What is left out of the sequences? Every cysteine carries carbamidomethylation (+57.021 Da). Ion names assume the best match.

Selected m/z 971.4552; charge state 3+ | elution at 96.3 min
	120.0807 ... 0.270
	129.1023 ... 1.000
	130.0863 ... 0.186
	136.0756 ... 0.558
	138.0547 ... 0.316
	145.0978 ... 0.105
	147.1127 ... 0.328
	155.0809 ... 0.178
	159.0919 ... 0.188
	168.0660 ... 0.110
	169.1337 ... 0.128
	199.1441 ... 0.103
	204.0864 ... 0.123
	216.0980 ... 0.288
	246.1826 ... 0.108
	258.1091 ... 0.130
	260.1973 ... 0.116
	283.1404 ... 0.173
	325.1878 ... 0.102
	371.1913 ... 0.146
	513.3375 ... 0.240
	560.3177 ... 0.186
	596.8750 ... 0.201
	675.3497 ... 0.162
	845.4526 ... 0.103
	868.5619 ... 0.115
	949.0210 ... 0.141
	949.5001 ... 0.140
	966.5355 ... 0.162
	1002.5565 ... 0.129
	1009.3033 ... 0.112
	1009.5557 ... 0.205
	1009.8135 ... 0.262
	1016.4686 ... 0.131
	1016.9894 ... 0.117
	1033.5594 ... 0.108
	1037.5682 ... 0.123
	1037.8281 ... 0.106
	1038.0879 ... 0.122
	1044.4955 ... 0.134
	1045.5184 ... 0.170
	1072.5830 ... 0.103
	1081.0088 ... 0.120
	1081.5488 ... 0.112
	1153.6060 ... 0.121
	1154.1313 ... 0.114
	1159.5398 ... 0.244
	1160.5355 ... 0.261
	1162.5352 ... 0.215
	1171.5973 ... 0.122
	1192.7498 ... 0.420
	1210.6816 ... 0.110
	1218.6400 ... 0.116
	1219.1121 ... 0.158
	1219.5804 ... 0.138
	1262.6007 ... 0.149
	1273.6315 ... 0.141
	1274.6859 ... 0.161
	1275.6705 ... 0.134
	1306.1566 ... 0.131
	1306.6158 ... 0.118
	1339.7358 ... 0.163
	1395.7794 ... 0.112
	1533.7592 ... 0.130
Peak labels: {"y1": 147.11, "y2": 260.20, "y4": 560.32, "y10": 1159.54, "y21^2+": 1219.58, "y23^2+": 1306.62, "y1-H2O": 129.10, "y1-NH3": 130.09, "b2-H2O": 155.08, "b3-H2O": 283.14, "a2": 145.10, "immonium F": 120.08, "immonium Y": 136.08, "immonium W": 159.09, "y10 isotope": 1160.54}
First choice: ATQSSLYEFGIAYNAIDGNQANNWIK + an aluminium ion in place of three protons (+23.958 Da) (site open)
Confidence: 40%
Precursor neutral mass: 2911.344 Da

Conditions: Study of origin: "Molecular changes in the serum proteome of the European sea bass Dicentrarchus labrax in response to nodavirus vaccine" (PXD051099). In terms of species, the sample is from Dicentrarchus labrax. The study characterises the serum proteome of European sea bass by shotgun proteomics and compares serum from fish vaccinated against red-spotted grouper nervous necrosis nodavirus (RGNNV) with serum from unvaccinated fish. Recorded for this sample: material: blood serum. Proteins were proteolysed with trypsin. Tandem mass spectra were obtained on Orbitrap Exploris 480.